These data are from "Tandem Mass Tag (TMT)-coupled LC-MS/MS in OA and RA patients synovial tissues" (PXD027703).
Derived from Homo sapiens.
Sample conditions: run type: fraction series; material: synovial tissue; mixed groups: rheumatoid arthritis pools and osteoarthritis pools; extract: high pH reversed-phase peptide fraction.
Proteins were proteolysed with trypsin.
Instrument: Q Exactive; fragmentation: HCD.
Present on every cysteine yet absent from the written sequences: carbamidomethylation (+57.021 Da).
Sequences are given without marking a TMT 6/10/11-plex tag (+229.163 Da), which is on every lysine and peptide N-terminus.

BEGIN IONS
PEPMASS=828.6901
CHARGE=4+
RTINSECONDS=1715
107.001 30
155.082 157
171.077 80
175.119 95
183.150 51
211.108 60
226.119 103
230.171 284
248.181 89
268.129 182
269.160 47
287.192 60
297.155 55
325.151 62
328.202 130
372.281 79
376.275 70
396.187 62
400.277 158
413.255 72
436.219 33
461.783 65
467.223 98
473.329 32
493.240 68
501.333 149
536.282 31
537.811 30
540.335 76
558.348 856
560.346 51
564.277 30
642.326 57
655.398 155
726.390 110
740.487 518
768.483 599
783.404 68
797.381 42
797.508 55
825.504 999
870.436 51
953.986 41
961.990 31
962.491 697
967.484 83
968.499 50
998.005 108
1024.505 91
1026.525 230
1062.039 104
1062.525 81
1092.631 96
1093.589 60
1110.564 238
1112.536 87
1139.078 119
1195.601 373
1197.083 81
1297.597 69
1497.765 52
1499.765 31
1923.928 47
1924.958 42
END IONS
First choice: GLTGPIGPP(ox)GPAGAPGDKGESGPSGPAGPTGAR
Posterior probability: 90%
Modified residues: oxidation on P9 | Monoisotopic mass: 3310.7312 Da | Error: +0.0 ppm | Species: Homo sapiens | Measured neutral mass: 3310.731 Da
Labelled peaks: {"155.082": "internal-GP", "171.077": "internal-P(ox)G", "175.119": "y1+", "211.108": "internal-PP(ox)", "226.119": "internal-GPA", "230.171": "intact tag", "268.129": "internal-GPP(ox)", "287.192": "b1+", "297.155": "internal-PAGA", "325.151": "internal-GPP(ox)G", "372.281": "a2+", "396.187": "internal-P(ox)GPAG", "400.277": "b2+", "436.219": "internal-PP(ox)GPA", "467.223": "internal-P(ox)GPAGA", "473.329": "a3+", "493.240": "internal-PP(ox)GPAG", "540.335": "b4-H2O+", "558.348": "b4+", "655.398": "b5+", "726.390": "y8+", "740.487": "a6+", "768.483": "b6+", "783.404": "y9+", "797.508": "a7+", "825.504": "b7+", "870.436": "y10+", "953.986": "y19-NH3++", "962.491": "y19++", "967.484": "y11+", "998.005": "y20++", "1024.505": "y12+", "1026.525": "y21++", "1062.039": "y22++", "1092.631": "b10+", "1110.564": "y23++", "1139.078": "y24++", "1195.601": "y25++"}